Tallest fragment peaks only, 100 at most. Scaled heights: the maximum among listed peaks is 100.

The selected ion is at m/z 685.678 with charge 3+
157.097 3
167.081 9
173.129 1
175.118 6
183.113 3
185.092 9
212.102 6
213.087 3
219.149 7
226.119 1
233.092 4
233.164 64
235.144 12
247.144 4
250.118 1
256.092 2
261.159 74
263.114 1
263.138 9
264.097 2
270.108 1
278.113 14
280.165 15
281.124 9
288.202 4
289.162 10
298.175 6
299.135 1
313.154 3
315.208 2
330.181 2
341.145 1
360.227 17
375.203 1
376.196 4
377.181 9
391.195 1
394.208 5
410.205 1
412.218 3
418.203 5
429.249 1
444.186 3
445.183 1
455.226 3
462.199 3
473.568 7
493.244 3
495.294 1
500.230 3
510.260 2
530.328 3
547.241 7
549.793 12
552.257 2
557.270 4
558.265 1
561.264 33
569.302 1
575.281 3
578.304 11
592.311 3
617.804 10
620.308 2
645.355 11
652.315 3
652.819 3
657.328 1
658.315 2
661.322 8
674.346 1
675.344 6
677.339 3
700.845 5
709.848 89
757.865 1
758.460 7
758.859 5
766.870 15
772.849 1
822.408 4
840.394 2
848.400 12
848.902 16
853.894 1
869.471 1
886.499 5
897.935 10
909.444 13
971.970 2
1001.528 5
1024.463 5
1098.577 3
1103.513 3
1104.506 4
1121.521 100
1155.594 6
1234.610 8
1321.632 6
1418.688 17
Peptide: LFVYNPSLPDSFKEENR (very strong)
PTMs: none | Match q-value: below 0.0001 | From protein: Cytochrome c oxidase subunit 4 (NEZAVI_LOCUS3467, A0A9P0EA43)
Identified fragments: internal-PS-CO at 157.097, internal-PS-H2O at 167.081, y1 at 175.118, internal-PS at 185.092, internal-NP at 212.102, internal-PD at 213.087, internal-FV-CO at 219.149, a2 at 233.164, internal-VY-CO at 235.144, internal-FV at 247.144, internal-YN-CO at 250.118, b2 at 261.159, internal-VY at 263.138, internal-YN at 278.113, internal-PSL-H2O at 280.165, internal-NPS-H2O at 281.124, y2 at 289.162, internal-PSL at 298.175, internal-NPS at 299.135, b3 at 360.227, internal-VYN at 377.181, internal-FVY at 410.205, internal-NPSL at 412.218, y3 at 418.203, y7++ at 455.226, internal-YNPS at 462.199, y4 at 547.241, y9-H2O++ at 552.257, y9++ at 561.264, internal-PDSFK at 575.281, y10++ at 617.804, b5-NH3 at 620.308, y11-H2O++ at 652.315, y11-H2O++ isotope at 652.819, y5-H2O at 657.328, y5-NH3 at 658.315, y11++ at 661.322, y5 at 675.344, y12-H2O++ at 700.845, y12++ at 709.848, y13-H2O++ at 757.865, y13++ at 766.870, y6 at 822.408, y14++ at 848.400, y14++ isotope at 848.902, y15++ at 897.935, y7 at 909.444, y8 at 1024.463, y9-H2O at 1103.513, y9 at 1121.521, y10 at 1234.610, y11 at 1321.632, y12 at 1418.688
Probably mixed in: DTGPDQLDEILR (2+, m/z 686.34): y2 at 288.202, y4 at 530.328, y5 at 645.355, y7 at 886.499, y8 at 1001.528, y9 at 1098.577, y10 at 1155.594

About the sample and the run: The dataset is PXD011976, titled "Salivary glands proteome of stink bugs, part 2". The sample originates from Nezara viridula. Sample details: material: salivary glands; sex and stage: mature female; extract: soluble protein extract, trypsin digest. Protease used: trypsin. Data were collected on Q Exactive Plus.